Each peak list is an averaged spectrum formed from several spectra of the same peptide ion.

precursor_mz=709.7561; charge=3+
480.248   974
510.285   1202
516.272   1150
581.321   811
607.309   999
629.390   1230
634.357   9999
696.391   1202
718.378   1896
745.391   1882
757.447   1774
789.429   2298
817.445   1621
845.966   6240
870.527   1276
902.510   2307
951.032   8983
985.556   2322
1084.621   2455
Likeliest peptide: LLPILADAHVVDLQDLLLR, probability 99%
Mods: none; Calculated mass: 2126.2463 Da; Matched intensity: 87%; Bond coverage: 10 of 18; Order taken from the database: A6-D7, A8-V10, D15-R19
Fragment ions:
629.390	y5
757.447	y6
870.527	y7
985.556	y8
1084.621	y9
696.391	y12++
789.429	y14++
845.966	y15++
902.510	y16++
951.032	y17++
634.357	y17+++
745.391	y13-NH3++
510.285	int(PILAD)
581.321	int(PILADA)

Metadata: Sample organism: Zea mays. Which fragmentation method? CID.